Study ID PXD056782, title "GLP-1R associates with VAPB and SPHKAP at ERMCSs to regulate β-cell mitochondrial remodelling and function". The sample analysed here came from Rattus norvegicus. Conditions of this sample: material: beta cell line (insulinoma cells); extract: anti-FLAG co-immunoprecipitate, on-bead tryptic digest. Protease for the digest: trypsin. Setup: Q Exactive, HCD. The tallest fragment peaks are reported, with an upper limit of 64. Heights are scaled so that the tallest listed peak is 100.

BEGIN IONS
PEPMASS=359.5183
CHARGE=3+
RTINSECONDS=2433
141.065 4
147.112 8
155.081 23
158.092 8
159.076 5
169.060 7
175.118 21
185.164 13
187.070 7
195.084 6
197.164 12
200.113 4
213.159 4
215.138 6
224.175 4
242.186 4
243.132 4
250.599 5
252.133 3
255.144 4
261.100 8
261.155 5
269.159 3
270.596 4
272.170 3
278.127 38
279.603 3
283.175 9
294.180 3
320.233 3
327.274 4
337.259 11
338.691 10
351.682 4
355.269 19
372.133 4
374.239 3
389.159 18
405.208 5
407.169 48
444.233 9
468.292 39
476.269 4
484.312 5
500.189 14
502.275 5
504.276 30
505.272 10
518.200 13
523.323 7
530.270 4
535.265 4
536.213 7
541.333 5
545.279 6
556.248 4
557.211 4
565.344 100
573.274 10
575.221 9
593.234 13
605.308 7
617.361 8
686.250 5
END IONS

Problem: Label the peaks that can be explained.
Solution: 175.118 [y1 +R], 278.127 [y2 +C], 407.169 [y3 +E], 536.213 [y4 +E], 593.234 [y5 +G], 242.186 [b2 +KL], 355.269 [b3 +L], 484.312 [b4 +E], 541.333 [b5 +G], 158.092 [y1-NH3], 261.100 [y2-NH3], 389.159 [y3-H2O], 195.084 [y3-H2O^2], 518.200 [y4-H2O], 575.221 [y5-H2O], 224.175 [b2-H2O], 337.259 [b3-H2O], 523.323 [b5-H2O], 327.274 [a3]

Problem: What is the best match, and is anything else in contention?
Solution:
1) KLLEGEECR: 99%